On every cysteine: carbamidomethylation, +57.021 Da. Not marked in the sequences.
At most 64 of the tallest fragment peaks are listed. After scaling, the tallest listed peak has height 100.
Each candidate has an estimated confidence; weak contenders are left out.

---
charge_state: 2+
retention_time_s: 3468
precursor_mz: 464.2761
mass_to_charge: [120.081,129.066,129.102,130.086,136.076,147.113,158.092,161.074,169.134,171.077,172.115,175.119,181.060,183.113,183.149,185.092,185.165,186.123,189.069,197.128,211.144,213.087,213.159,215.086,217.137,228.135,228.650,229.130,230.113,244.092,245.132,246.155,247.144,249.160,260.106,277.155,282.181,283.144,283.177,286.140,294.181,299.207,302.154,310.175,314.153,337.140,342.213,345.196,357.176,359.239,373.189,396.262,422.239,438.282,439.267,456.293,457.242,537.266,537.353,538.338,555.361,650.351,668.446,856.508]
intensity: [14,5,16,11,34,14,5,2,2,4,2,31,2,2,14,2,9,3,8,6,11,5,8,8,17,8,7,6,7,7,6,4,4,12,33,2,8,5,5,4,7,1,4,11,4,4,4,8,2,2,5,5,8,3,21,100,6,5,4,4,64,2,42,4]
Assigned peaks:
mz,ion
175.119,y1
246.155,y2
359.239,y3
456.293,y4
228.650,y4++
555.361,y5
668.446,y6
856.508,y8
129.066,b2
260.106,b3
373.189,b4
158.092,y1-NH3
229.130,y2-NH3
342.213,y3-NH3
438.282,y4-H2O
439.267,y4-NH3
538.338,y5-NH3
345.196,a4
161.074,internal GM-CO
169.134,internal VP-CO
183.149,internal PL-CO
185.165,internal IV-CO
189.069,internal GM
197.128,internal VP
211.144,internal PL
213.159,internal IV
217.137,internal MI-CO
245.132,internal MI
282.181,internal PLA
302.154,internal GMI
Best candidate: AGMIVPLAR
Est. probability: 99%
PTMs: none; Molecular formula: C41H74N12O10S; Mass error: +0.5 ppm; Matched intensity: 66%; From protein: Lipoprotein (TDE_0324, Q73QW9); Residues: 159-167; Taxon: Treponema denticola; Order taken from the database: none

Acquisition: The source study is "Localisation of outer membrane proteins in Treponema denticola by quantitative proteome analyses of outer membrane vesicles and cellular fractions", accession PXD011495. Organism: Treponema denticola ATCC 35405. The sample: strain: ATCC 35405. Enzyme used for proteolysis: trypsin. For these measurements the instrument was Q Exactive.